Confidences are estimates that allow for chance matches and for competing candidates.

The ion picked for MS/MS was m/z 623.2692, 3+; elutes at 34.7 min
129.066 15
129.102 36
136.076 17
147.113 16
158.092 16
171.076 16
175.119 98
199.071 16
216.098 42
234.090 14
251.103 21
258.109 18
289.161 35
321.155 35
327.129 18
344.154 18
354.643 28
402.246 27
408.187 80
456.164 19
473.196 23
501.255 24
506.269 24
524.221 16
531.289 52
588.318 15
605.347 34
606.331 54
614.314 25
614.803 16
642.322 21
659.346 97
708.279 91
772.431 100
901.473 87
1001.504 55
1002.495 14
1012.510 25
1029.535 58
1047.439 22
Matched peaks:
147.113 → y1
708.279 → y6
354.643 → y6++
1047.439 → b10
524.221 → b10++
129.102 → y1-H2O
234.090 → a2
Best hit: C(+57.02)TSDKPGVSDIPC(+57.02)C(+57.02)SGK
Conf.: 0.60
Other candidates: -
Measured neutral mass: 1866.786 Da

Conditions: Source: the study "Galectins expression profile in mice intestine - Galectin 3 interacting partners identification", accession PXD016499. Taxonomy: Mus musculus. Experimental condition: strain: C57BL/6; material: jejunum enterocytes. Enzymatic digestion was performed using trypsin. Precursors were fragmented using HCD.